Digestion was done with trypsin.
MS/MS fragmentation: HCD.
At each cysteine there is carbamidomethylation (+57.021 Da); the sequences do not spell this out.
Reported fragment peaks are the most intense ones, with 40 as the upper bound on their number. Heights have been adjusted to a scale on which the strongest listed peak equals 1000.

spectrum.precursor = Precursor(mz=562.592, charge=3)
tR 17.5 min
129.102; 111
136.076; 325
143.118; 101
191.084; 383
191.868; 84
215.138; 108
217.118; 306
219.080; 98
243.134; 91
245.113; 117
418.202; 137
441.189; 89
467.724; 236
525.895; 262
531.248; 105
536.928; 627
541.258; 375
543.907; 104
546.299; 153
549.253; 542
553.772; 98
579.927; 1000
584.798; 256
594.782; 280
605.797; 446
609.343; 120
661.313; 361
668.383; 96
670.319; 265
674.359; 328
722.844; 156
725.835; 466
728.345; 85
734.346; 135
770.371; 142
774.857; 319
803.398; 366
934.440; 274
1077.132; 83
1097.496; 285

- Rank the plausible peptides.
  M[+15.9949]AQELYMEQKNER (prob. 0.99)

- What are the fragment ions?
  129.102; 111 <n/a>
136.076; 325 <immonium Y>
143.118; 101 <n/a>
191.084; 383 <a2>
191.868; 84 <n/a>
215.138; 108 <internal-EL-CO>
217.118; 306 <n/a>
219.080; 98 <b2>
243.134; 91 <internal-EL>
245.113; 117 <n/a>
418.202; 137 <y3>
441.189; 89 <n/a>
467.724; 236 <y7++>
525.895; 262 <n/a>
531.248; 105 <n/a>
536.928; 627 <n/a>
541.258; 375 <prec-CH4SO+++>
543.907; 104 <n/a>
546.299; 153 <y4>
549.253; 542 <y8++>
553.772; 98 <n/a>
579.927; 1000 <n/a>
584.798; 256 <n/a>
594.782; 280 <n/a>
605.797; 446 <y9++>
609.343; 120 <n/a>
661.313; 361 <y10-H2O++>
668.383; 96 <n/a>
670.319; 265 <y10++>
674.359; 328 <y5>
722.844; 156 <n/a>
725.835; 466 <y11-NH3++>
728.345; 85 <n/a>
734.346; 135 <y11++>
770.371; 142 <n/a>
774.857; 319 <n/a>
803.398; 366 <y6>
934.440; 274 <y7>
1077.132; 83 <n/a>
1097.496; 285 <y8>

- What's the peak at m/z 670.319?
  The peak at m/z 670.319 belongs to y10++, i.e. the last 10 residues (ELYMEQKNER), charge 2+.

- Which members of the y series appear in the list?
  y3, y4, y5, y6, y7, y8, y9, y10 and y11.

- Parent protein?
  Eukaryotic translation initiation factor 3 subunit B (EIF3B, P55884), residues 763 to 775.

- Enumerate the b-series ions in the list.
  b2.